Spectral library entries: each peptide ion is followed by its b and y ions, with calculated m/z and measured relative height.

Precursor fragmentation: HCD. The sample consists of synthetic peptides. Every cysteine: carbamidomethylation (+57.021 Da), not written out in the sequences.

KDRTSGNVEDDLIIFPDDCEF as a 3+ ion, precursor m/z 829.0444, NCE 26
166.086(450) y1
244.129(20) b2
295.129(60) y2
429.725(40) b8(2+)
455.159(50) y3
494.246(40) b9(2+)
551.760(40) b10(2+)
570.186(20) y4
609.273(260) b11(2+)
665.815(619) b12(2+)
722.357(999) b13(2+)
759.374(30) b7
778.899(849) b14(2+)
782.266(629) y6
852.434(609) b15(2+)
858.443(40) b8
900.960(20) b16(2+)
929.335(500) y7
958.473(60) b17(2+)
987.485(30) b9
1015.987(110) b18(2+)
1042.419(40) y8
1096.002(90) b19(2+)
1102.512(20) b10
1160.524(160) b20(2+)
1217.539(30) b11
1330.623(30) b12
1443.707(30) b13

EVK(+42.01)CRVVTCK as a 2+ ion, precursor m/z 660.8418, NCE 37
147.113(579) y1
229.118(70) b2
303.668(20) y5(2+)
307.143(999) y2
358.181(50) b5(2+)
399.224(110) b3
407.716(80) b6(2+)
408.191(759) y3
507.260(120) y4
546.786(340) y8(2+)
596.320(220) y9(2+)
606.328(110) y5
715.356(330) b5
762.429(140) y6
814.424(290) b6
913.492(480) b7
922.460(519) y7
1014.540(400) b8
1092.565(659) y8
1174.571(190) b9

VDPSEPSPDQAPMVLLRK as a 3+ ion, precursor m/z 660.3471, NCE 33
147.113(70) y1
215.103(140) b2
303.214(50) y2
312.155(10) b3
314.729(10) y5(2+)
416.298(80) y3
428.775(380) y7(2+)
464.294(60) y8(2+)
528.230(50) b5
528.323(40) y9(2+)
529.382(160) y4
585.837(20) y10(2+)
628.450(190) y5
634.363(519) y11(2+)
677.879(100) y12(2+)
726.406(609) y13(2+)
759.491(150) y6
790.927(50) y14(2+)
834.443(110) y15(2+)
856.544(999) y7
882.969(110) y16(2+)
927.581(180) y8
1055.639(80) y9
1170.666(40) y10
1267.719(120) y11
1354.751(40) y12
1451.804(60) y13

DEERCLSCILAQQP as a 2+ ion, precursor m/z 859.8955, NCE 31
116.071(519) y1
244.129(200) y2
245.077(40) b2
372.188(100) y3
445.687(40) b7(2+)
525.703(310) b8(2+)
530.221(90) b4
582.245(470) b9(2+)
638.787(220) b10(2+)
674.305(200) b11(2+)
690.251(80) b5
802.364(350) b13(2+)
803.335(290) b6
890.367(240) b7
1050.398(619) b8
1163.482(999) b9
1276.566(679) b10
1347.603(549) b11
1475.662(240) b12

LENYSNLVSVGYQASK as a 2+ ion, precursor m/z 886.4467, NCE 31
147.113(40) y1
234.145(120) y2
243.134(270) b2
305.182(160) y3
357.177(340) b3
433.241(130) y4
520.240(100) b4
596.304(120) y5
607.272(40) b5
653.325(589) y6
721.315(70) b6
752.394(220) y7
834.399(110) b7
839.426(999) y8
933.468(30) b8
938.494(629) y9
1051.578(210) y10
1165.621(230) y11
1252.653(380) y12
1415.717(80) y13
1529.759(60) y14

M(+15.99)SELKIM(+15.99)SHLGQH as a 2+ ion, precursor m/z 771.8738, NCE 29
156.077(999) y1
235.075(509) b2
284.135(70) y2
341.157(519) y3
364.117(599) b3
454.241(330) y4
477.201(220) b4
533.777(120) y9(2+)
545.257(50) b9(2+)
590.319(160) y10(2+)
591.300(130) y5
601.799(40) b10(2+)
605.296(90) b5
630.310(100) b11(2+)
654.840(110) y11(2+)
678.332(250) y6
694.339(430) b12(2+)
698.356(100) y12(2+)
718.380(200) b6
825.367(330) y7
865.416(60) b7
938.451(410) y8
952.448(30) b8
1066.546(260) y9
1089.507(70) b9
1179.630(130) y10
1202.591(120) b10
1308.673(30) y11
1387.671(120) b12

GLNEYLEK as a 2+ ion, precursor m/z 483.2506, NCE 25
147.113(80) y1
171.113(220) b2
276.155(70) y2
285.156(30) b3
389.239(60) y3
398.198(80) y6(2+)
414.198(20) b4
454.740(30) y7(2+)
552.303(130) y4
577.262(10) b5
681.345(160) y5
795.388(999) y6

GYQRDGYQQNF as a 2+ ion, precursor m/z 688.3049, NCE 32
166.086(290) y1
221.092(280) b2
280.129(310) y2
349.151(50) b3
408.188(30) y3
420.685(70) b7(2+)
484.715(100) b8(2+)
505.252(220) b4
548.744(120) b9(2+)
605.765(30) b10(2+)
620.279(310) b5
677.300(250) b6
840.363(879) b7
968.422(999) b8
1027.459(100) y8
1096.481(509) b9
1155.518(80) y9
1210.524(70) b10

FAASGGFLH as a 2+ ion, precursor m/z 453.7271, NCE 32
156.077(999) y1
219.113(529) b2
269.161(240) y2
290.150(50) b3
309.156(20) y6(2+)
380.193(10) y8(2+)
416.229(40) y3
473.251(40) y4
491.225(20) b6
530.272(150) y5
617.304(280) y6
688.341(400) y7
759.378(190) y8

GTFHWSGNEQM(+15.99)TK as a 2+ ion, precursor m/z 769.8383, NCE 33
147.113(240) y1
159.076(40) b2
248.160(390) y2
395.196(280) y3
443.204(999) b4
508.715(100) b9(2+)
523.254(150) y4
548.740(20) y9(2+)
572.744(50) b10(2+)
617.269(609) y10(2+)
629.283(519) b5
652.297(70) y5
690.804(110) y11(2+)
716.315(220) b6
741.328(30) y12(2+)
766.340(60) y6
773.337(60) b7
823.361(290) y7
887.379(110) b8
910.393(829) y8
1016.422(230) b9
1096.473(719) y9
1144.481(170) b10
1233.532(90) y10
1291.516(30) b11

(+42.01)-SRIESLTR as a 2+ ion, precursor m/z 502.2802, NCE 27
175.119(999) y1
286.151(260) b2
476.283(829) y4
528.278(579) b4
605.325(579) y5
615.310(110) b5
718.409(859) y6
728.394(480) b6
829.441(699) b7

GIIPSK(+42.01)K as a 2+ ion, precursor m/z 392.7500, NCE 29
147.113(50) y1
171.113(200) b2
251.155(190) y4(2+)
284.197(30) b3
307.697(30) y5(2+)
317.218(170) y2
404.250(160) y3
468.282(10) b5
501.303(999) y4
614.387(150) y5

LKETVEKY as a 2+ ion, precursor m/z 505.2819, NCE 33
182.081(290) y1
242.186(350) b2
310.176(599) y2
371.229(250) b3
414.745(30) b7(2+)
439.219(260) y3
448.740(569) y7(2+)
472.277(60) b4
538.287(130) y4
571.345(100) b5
639.335(340) y5
700.388(150) b6
768.377(999) y6
828.483(80) b7
896.472(300) y7